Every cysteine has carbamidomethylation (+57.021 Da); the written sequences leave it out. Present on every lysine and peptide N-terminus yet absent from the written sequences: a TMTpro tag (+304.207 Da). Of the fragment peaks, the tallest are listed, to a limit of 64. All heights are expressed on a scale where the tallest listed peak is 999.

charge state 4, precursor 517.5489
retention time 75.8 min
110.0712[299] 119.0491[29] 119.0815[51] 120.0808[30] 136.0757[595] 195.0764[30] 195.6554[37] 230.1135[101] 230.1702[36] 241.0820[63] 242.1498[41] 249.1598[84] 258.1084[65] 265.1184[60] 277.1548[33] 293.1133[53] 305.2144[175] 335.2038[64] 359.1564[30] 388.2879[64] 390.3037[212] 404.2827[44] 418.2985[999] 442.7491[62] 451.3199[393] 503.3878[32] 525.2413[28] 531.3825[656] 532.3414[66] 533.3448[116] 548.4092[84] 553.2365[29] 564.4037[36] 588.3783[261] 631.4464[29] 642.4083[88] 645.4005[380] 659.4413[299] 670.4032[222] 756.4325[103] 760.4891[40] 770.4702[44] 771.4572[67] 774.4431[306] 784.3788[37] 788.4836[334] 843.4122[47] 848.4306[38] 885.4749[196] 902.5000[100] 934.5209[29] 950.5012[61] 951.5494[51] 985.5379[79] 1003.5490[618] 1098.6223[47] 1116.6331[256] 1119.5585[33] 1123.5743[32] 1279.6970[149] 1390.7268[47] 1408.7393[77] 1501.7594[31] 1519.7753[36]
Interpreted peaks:
| m/z | ion |
|---|---|
| 451.32 | y1 |
| 588.38 | y2 |
| 645.40 | y3 |
| 774.44 | y4 |
| 902.50 | y5 |
| 1003.55 | y6 |
| 1116.63 | y7 |
| 1279.70 | y8 |
| 1408.74 | y9 |
| 418.30 | b1 |
| 531.38 | b2 |
| 659.44 | b3 |
| 788.48 | b4 |
| 951.55 | b5 |
| 756.43 | y4-H2O |
| 885.47 | y5-NH3 |
| 442.75 | y5-H2O++ |
| 985.54 | y6-H2O |
| 1098.62 | y7-H2O |
| 1390.73 | y9-H2O |
| 1519.78 | y10-NH3 |
| 642.41 | b3-NH3 |
| 770.47 | b4-H2O |
| 771.46 | b4-NH3 |
| 934.52 | b5-NH3 |
| 390.30 | a1 |
| 503.39 | a2 |
| 631.45 | a3 |
| 760.49 | a4 |
| 230.11 | internal TQ |
| 242.15 | internal LQ |
| 249.16 | internal YI-CO |
| 258.11 | internal QE |
| 265.12 | internal EY-CO |
| 277.15 | internal YI |
| 293.11 | internal EY |
| 359.16 | internal TQE |
| 110.07 | H immonium |
| 136.08 | Y immonium |
| 305.21 | intact tag |
Sequences that fit:
1) ILQEYITQEGHK, confident, 99%
Modifications: only the fixed ones; Chemical formula: C81[13C]14H153N19[15N]4O27; Calculated monoisotopic mass: 2066.1657 Da; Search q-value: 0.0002; From protein: AP-1 complex subunit mu-1 (Ap1m1, Q32Q06); Residues: 130-141; Protein's organism: Rattus norvegicus; Precursor neutral mass: 2066.166 Da; Stretches of unproven order: none

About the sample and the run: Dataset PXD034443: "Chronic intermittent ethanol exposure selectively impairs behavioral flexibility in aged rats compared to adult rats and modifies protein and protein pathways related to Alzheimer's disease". Taxonomy: Rattus norvegicus. Experimental condition: material: hippocampus; time: young adult (8 weeks old at start); tmt mix: ethanol gavage and water gavage rats; fraction: 7. Digestion of the proteins employed trypsin. What were the spectra measured on? Q Exactive HF.